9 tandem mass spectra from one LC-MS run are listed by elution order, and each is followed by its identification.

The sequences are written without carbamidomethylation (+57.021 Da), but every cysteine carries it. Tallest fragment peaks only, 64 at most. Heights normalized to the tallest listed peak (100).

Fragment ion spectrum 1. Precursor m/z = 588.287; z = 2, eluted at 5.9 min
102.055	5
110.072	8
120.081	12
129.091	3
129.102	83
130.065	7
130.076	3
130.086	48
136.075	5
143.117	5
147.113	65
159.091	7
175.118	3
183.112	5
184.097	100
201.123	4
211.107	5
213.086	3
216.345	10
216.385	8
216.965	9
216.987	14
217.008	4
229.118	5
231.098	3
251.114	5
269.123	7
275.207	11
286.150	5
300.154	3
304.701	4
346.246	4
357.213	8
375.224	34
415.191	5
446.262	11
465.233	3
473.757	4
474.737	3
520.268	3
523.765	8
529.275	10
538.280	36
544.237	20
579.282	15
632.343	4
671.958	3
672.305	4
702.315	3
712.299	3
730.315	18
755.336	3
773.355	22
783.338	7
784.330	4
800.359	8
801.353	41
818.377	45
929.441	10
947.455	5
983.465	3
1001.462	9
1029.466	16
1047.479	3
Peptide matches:
#1 EREEWAK[Succinyl]K, probability 99%
Fragment ions:
129.102: y1-H2O
147.113: y1
130.086: y1-NH3
801.353: b6
375.224: y2
773.355: a6
544.237: b4
730.315: b5
1029.466: b7
579.282: precursor-H2O^2
446.262: y3
1001.462: a7
357.213: y2-H2O
523.765: y7^2
783.338: b6-H2O
159.091: Imm-W
269.123: b2-NH3
415.191: b3
102.055: a1
286.150: b2
632.343: y4
784.330: b6-NH3
712.299: b5-H2O
702.315: a5

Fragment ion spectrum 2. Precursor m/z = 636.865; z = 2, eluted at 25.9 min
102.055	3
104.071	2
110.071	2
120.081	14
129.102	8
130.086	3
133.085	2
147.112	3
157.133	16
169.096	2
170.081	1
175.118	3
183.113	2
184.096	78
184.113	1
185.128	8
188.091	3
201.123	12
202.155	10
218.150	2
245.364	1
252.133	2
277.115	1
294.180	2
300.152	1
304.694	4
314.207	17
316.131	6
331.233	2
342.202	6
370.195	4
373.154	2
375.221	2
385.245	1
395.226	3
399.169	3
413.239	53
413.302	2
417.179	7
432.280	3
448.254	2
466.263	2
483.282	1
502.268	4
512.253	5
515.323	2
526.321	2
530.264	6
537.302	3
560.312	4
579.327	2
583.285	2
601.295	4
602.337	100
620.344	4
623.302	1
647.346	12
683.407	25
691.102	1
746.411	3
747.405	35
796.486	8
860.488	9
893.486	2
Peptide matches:
#1 ALK[Succinyl]IPAM[Oxidation]TIAK, probability 99%
Fragment ions:
413.239: b3
747.405: y7
683.407: y7-CH4SO
314.207: y3-NH3
157.133: a2
201.123: y2-NH3
860.488: y8
129.102: y1-H2O
185.128: b2
796.486: y8-CH4SO
417.179: int(PAM[Oxidation]T)
316.131: int(PAM[Oxidation])
530.264: int(PAM[Oxidation]TI)
601.295: int(PAM[Oxidation]TIA)
432.280: y4
130.086: y1-NH3
395.226: b3-H2O
147.112: y1
218.150: y2
331.233: y3
526.321: b4
385.245: a3

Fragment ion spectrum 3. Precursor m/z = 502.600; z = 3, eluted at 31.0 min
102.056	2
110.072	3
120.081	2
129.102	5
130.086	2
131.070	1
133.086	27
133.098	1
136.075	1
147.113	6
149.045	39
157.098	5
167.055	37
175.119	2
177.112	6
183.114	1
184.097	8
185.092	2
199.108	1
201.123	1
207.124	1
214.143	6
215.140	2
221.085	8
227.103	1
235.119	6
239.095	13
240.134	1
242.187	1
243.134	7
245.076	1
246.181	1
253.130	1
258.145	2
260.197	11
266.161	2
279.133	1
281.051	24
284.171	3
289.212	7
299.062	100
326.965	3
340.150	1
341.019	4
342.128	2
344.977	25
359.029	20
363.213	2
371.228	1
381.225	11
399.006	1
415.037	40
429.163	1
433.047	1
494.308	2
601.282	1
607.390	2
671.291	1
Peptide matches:
#1 SPEDLEK[Succinyl]LLPHK, probability 90%
Fragment ions:
381.225: y3
147.113: y1
129.102: y1-H2O
157.098: a2
284.171: y2
110.072: Imm-H
185.092: b2
494.308: y4
102.056: Imm-E
607.390: y5
363.213: y3-H2O
266.161: y2-H2O
130.086: y1-NH3
429.163: b4
671.291: b6

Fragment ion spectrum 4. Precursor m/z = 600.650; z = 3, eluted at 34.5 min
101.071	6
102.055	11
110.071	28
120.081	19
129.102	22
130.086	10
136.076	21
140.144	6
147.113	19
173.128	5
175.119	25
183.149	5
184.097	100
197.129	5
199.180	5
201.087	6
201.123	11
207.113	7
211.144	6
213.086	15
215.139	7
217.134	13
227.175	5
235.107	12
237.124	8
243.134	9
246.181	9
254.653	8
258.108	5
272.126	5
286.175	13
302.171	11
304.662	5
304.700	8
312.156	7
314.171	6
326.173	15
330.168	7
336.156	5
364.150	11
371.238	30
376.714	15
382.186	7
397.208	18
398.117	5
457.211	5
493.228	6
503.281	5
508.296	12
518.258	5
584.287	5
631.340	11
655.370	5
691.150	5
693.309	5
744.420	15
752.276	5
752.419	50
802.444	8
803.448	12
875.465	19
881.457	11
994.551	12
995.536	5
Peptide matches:
#1 K[Succinyl]TYAEILEPFHPVR, probability 99%
Fragment ions:
752.419: y6
371.238: y3
110.071: Imm-H
175.119: y1
136.076: Imm-Y
120.081: Imm-F
376.714: y6^2
508.296: y4
994.551: y8
364.150: int(YAE)
881.457: y7
102.055: Imm-E
201.123: a1
302.171: a2
254.653: y4^2
312.156: b2-H2O
382.186: int(PFH)
330.168: b2
493.228: b3
314.171: int(AEI)
655.370: y5
336.156: int(TYA)
693.309: b5

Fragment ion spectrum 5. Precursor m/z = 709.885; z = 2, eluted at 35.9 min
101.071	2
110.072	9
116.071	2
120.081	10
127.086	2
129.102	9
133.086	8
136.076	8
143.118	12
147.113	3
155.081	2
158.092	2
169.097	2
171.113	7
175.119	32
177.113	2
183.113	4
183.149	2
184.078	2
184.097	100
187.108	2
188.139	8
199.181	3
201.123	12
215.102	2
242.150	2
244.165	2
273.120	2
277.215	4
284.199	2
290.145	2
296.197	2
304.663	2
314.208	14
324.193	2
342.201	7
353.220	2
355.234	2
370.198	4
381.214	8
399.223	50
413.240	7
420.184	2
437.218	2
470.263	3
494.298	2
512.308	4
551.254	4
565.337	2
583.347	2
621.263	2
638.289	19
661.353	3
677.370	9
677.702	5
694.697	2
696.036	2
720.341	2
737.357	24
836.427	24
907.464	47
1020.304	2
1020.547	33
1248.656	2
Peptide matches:
#1 GLK[Succinyl]LAVVSNFDR, probability 99%
Fragment ions:
399.223: b3
907.464: y8
1020.547: y9
175.119: y1
737.357: y6
836.427: y7
638.289: y5
314.208: int(LK[Succinyl]-CO)
143.118: a2
120.081: Imm-F
381.214: b3-H2O
171.113: b2
342.201: int(LK[Succinyl])
413.240: int(K[Succinyl]LA)
512.308: b4
551.254: y4
187.108: int(VS)
437.218: y3
565.337: b5-H2O
158.092: y1-NH3
494.298: b4-H2O
583.347: b5
169.097: int(VS-H2O)
621.263: y5-NH3
1248.656: y10
284.199: int(LAV)
290.145: y2
420.184: y3-NH3
273.120: y2-NH3

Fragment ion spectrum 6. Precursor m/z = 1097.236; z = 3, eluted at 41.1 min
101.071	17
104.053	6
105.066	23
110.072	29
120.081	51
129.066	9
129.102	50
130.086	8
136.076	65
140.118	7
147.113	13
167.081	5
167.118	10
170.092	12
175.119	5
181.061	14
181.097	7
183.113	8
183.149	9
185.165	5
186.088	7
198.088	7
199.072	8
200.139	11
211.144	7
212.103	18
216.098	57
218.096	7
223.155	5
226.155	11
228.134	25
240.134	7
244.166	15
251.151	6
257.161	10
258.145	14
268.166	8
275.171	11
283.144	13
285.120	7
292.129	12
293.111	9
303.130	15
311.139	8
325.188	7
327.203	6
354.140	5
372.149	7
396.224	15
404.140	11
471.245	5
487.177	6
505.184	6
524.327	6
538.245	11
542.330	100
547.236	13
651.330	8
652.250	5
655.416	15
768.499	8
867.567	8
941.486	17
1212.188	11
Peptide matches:
#1 SQSSNDTFPTAMHIAAAVEVHK[Succinyl]VLLPGLQK, probability 90%
Fragment ions:
542.330: y5
216.098: b2
120.081: Imm-F
129.102: y1-H2O
110.072: Imm-H
101.071: Imm-Q
396.224: int(PGLQ)
655.416: y6
303.130: b3
258.145: y2-NH3
147.113: y1
275.171: y2
1212.188: y22^2
404.140: int(SSND)
538.245: int(PTAMH)
257.161: y2-H2O
183.149: int(LP-CO)
199.072: b2-NH3
768.499: y7
268.166: int(LPG)
130.086: y1-NH3
867.567: y8
651.330: int(PTAMHI)
285.120: b3-H2O
372.149: b4-H2O
198.088: b2-H2O
211.144: int(LP)
487.177: b5-NH3
327.203: int(IAAA)
251.151: int(HI)
104.053: Imm-M
223.155: int(HI-CO)

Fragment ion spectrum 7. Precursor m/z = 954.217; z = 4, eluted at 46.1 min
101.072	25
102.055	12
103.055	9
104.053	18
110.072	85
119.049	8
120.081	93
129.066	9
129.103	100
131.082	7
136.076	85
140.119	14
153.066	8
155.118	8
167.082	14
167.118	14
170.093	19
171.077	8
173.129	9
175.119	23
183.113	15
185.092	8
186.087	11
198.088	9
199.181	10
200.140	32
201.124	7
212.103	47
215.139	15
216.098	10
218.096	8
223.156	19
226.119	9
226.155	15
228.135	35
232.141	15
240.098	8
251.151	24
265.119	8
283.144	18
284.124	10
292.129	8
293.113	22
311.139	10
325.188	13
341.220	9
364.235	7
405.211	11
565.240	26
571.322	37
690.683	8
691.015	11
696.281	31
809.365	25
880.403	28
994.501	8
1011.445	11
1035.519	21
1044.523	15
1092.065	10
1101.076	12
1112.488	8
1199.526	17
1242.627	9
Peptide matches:
#1 VEEQHTNK[Succinyl]LGTLHGGLTATLVDSISTMALMCTER, probability 90%
Fragment ions:
110.072: Imm-H
228.135: int(GGL)
696.281: y5
880.403: y7
565.240: y4
101.072: Imm-Q
809.365: y6
175.119: y1
1035.519: b19-H2O^2
104.053: Imm-M
1199.526: y10
1044.523: b19^2
102.055: Imm-E
1011.445: y8
405.211: y3
1092.065: b20-H2O^2
1242.627: b23-H2O^2
1112.488: y9
201.124: a2

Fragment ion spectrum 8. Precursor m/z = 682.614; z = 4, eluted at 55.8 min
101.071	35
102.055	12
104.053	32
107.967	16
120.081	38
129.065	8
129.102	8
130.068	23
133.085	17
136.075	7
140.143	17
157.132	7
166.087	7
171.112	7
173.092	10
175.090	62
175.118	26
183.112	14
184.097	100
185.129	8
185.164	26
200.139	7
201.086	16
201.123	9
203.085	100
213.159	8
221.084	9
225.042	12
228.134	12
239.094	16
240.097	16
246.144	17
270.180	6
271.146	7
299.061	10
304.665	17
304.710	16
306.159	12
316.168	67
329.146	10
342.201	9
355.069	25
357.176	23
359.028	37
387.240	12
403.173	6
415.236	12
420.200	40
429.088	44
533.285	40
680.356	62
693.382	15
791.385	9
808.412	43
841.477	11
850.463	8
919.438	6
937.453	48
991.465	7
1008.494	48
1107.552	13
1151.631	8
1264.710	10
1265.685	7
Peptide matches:
#1 MALVGLGVSHSVLK[Succinyl]QVAEQFLNMR, probability 99%
Fragment ions:
203.085: b2
316.168: b3
680.356: y5
175.090: a2
1008.494: y8
937.453: y7
808.412: y6
420.200: y3
533.285: y4
120.081: Imm-F
101.071: Imm-Q
104.053: Imm-M
185.164: int(LV-CO)
175.118: y1
357.176: int(K[Succinyl]Q)
201.086: int(AE)
1107.552: y9
102.055: Imm-E
306.159: y2
415.236: b4
387.240: a4
228.134: int(QV)
329.146: int(AEQ)
1264.710: b13
173.092: int(AE-CO)
791.385: y6-NH3
342.201: int(LK[Succinyl])
213.159: int(LV)
1151.631: b12
185.129: int(AL)
171.112: int(GL)
200.139: int(QV-CO)
157.132: int(AL-CO)
991.465: y8-NH3
919.438: y7-H2O
403.173: y3-NH3
270.180: int(LVG)

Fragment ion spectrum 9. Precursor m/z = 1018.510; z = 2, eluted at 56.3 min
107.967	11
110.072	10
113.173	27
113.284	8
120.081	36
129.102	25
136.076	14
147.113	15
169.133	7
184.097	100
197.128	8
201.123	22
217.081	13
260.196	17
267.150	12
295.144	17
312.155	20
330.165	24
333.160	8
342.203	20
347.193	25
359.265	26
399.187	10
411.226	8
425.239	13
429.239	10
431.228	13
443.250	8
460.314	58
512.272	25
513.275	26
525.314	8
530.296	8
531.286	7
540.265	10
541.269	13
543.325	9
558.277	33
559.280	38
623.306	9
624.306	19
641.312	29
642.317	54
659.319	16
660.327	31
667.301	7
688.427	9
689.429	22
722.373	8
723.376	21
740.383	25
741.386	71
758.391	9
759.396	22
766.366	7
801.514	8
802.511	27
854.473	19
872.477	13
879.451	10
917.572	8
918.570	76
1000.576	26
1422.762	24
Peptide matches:
#1 FFTSMPVYAIIVANFCR, probability 90%
Fragment ions:
120.081: Imm-F
1422.762: y12
295.144: b2
136.076: Imm-Y
267.150: a2
879.451: y7
667.301: y5
766.366: y6

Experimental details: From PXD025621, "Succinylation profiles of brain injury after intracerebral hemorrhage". Sample source (organism): Mus musculus. Conditions of this sample: strain: C57BL/6; material: brain tissue; treatment: sham (saline injection); time: 3 days after surgery; extract: succinyllysine-enriched peptides. Digestion of the proteins employed trypsin. Acquisition: HCD on Q Exactive HF.